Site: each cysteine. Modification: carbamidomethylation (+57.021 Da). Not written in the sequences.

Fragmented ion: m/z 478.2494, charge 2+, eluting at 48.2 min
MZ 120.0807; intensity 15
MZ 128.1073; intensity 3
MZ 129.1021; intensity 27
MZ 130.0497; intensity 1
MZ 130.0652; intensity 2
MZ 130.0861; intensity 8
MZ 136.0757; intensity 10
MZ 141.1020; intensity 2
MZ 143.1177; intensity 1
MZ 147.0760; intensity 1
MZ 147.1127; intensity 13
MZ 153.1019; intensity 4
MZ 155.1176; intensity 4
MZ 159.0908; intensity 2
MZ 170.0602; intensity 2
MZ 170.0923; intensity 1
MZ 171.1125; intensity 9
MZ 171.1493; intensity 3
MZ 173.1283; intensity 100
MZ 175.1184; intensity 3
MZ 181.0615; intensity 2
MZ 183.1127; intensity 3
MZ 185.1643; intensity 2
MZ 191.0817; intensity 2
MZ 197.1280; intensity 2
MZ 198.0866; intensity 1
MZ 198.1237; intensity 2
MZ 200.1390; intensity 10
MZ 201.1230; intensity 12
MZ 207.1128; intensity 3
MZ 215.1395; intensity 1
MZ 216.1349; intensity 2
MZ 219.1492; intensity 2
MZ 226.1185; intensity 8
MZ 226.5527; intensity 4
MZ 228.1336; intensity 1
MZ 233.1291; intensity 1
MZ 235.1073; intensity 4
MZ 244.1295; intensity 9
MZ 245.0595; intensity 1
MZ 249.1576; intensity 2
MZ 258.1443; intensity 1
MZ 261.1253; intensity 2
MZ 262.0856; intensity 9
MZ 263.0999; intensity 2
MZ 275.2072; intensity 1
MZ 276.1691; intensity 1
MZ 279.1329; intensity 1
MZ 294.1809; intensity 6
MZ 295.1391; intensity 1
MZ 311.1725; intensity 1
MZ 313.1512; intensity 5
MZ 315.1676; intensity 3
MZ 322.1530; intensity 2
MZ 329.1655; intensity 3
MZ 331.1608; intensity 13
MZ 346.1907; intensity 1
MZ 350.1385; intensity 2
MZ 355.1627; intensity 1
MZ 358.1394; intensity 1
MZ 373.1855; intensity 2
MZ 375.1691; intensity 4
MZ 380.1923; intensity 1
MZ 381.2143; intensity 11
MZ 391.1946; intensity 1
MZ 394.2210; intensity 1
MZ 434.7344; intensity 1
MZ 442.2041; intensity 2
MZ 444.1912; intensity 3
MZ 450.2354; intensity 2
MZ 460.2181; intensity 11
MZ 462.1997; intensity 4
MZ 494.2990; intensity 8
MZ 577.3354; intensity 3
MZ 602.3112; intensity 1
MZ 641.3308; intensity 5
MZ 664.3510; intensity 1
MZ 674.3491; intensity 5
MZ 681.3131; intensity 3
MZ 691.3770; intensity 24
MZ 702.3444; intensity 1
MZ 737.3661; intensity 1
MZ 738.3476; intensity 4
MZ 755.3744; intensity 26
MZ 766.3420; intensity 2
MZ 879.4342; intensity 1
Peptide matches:
#1 SLNM(ox)LSFK (0.99)
Modified residues: oxidation on M4
Chemical formula: C42H70N10O13S
Error: -0.2 ppm
Source protein: 5'-nucleotidase/2',3'-cyclic phosphodiesterase-like hydrolase (Ferpe_1001, H9UC67)
Assignments: 120.08 imm. F, 129.10 y1-H2O, 130.09 y1-NH3, 147.11 y1, 173.13 a2, 183.11 b2-H2O, 200.14 int. LN-CO, 201.12 b2, 207.11 int. SF-CO, 228.13 int. LN, 235.11 int. SF, 261.13 int. M(ox)L, 262.09 int. NM(ox), 276.17 y2-H2O, 294.18 y2, 315.17 b3, 375.17 int. LNM(ox), 381.21 y3, 434.73 y7(2+), 444.19 b4-H2O, 462.20 b4, 494.30 y4, 577.34 y5-CH4SO, 641.33 y5, 691.38 y6-CH4SO, 737.37 y6-H2O, 738.35 y6-NH3, 755.37 y6

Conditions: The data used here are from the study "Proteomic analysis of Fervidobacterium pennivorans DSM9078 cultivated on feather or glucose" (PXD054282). In terms of species, the sample is from Fervidobacterium pennivorans DSM 9078. Experimental condition: strain: DSM 9078; genome: CP003260. The enzyme used for digestion was trypsin. The experiment used Orbitrap Exploris 480 as its mass spectrometer.